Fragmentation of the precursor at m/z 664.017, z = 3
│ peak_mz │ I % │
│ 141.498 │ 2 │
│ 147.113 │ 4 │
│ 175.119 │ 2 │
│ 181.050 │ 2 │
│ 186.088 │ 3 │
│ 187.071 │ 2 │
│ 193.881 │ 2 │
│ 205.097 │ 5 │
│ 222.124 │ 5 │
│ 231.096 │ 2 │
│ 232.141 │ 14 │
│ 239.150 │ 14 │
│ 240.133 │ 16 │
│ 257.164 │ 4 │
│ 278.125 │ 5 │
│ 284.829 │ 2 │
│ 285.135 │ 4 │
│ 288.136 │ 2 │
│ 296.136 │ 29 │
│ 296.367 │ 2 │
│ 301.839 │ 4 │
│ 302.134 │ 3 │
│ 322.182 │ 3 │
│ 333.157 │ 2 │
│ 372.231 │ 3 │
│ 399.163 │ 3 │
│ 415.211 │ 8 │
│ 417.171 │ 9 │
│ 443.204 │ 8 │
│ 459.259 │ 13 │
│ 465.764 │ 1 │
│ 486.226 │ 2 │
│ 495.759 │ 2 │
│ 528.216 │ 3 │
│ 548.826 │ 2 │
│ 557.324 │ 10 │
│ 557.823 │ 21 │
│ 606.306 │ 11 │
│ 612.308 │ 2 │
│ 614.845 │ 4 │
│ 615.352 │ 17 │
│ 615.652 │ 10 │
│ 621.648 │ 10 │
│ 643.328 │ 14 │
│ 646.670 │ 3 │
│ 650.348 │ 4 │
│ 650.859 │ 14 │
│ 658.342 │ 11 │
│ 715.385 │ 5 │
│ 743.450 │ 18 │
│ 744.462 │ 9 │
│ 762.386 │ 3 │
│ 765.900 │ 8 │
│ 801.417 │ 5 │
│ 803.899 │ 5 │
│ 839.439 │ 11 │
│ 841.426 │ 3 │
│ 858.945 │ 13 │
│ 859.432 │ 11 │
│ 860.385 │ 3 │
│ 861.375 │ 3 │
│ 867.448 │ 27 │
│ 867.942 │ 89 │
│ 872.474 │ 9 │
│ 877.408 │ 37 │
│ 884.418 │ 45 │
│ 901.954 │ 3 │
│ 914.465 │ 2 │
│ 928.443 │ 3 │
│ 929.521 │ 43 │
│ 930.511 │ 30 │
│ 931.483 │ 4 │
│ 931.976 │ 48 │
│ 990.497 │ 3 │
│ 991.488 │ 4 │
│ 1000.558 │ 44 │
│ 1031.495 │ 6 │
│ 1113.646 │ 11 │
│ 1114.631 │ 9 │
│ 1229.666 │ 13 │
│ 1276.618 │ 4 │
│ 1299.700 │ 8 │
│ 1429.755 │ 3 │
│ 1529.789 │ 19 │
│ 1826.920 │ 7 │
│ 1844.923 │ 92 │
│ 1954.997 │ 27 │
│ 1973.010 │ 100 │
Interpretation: KQGFTEADLAGEKRPGGTK
Confidence: high
Modifications: none
Molecular formula: C85H140N26O29
Matched intensity: 40%
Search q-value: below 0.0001
Taxon: Sordaria macrospora
Peaks accounted for:
  147.113 y1
  222.124 b4-H2O++
  239.150 b2-H2O
  240.133 b2-NH3
  257.164 b2
  302.134 internal TEA
  333.157 internal QGF
  372.231 y7++
  459.259 y5
  557.324 y11++
  614.845 y12++
  615.352 y6
  650.348 y13++
  658.342 parent-NH3+++
  743.450 y7
  762.386 b7
  858.945 y17-NH3++
  860.385 b8-NH3
  867.448 y17++
  877.408 b8
  929.521 y9
  931.483 y18++
  990.497 b9
  1000.558 y10
  1113.646 y11
  1299.700 y13
  1529.789 y15
  1826.920 b18-NH3
  1844.923 y18-NH3

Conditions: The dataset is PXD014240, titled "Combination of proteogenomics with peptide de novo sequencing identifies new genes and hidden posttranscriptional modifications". The sample was prepared from Sordaria macrospora. Sample conditions: strain: R19027 (wild type); genotype: wild type; genome: PRJNA391581; material: mycelium; time: 7 days; medium: BMM liquid medium; method: trypsin digestion, pH 8. enzyme=trypsin.